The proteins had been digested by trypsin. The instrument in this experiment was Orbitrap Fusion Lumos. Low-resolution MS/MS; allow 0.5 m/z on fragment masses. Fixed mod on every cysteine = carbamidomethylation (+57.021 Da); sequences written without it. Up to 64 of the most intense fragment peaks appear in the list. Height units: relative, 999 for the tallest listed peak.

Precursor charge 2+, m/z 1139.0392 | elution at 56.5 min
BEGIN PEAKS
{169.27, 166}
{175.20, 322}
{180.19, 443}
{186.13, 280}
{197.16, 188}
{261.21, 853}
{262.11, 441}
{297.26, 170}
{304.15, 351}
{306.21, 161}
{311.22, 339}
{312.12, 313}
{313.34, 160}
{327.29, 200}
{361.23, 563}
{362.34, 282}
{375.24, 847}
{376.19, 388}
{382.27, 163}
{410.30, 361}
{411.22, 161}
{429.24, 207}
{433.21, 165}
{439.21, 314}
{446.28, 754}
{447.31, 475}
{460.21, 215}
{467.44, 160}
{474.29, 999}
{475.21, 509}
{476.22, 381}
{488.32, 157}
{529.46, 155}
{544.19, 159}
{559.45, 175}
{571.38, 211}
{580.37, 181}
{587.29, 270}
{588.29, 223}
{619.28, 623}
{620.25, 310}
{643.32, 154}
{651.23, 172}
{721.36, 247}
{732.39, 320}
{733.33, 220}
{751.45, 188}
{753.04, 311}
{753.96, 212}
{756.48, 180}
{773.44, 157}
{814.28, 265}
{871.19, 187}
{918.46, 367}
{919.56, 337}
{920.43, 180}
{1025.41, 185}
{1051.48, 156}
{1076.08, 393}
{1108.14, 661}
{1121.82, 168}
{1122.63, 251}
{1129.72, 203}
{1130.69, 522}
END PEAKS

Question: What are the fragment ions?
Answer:
y1: 175.20
y2: 304.15
y3: 433.21
y5: 619.28
y6: 732.39
y8: 918.46
y13++: 753.04
b2: 261.21
b3: 375.24
b4: 474.29
b5: 587.29
b7: 773.44
y4-H2O: 544.19
b7-NH3: 756.48
a4: 446.28
a5: 559.45
y5 isotope: 620.25

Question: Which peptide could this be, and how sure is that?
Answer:
1) IM[Oxidation]NVLGEPVDM[Oxidation]KGEIGEEER	0.99

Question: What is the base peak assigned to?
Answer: The peak at m/z 474.29 is assigned to b4, which represents the first 4 residues (IMNV), charge 1+.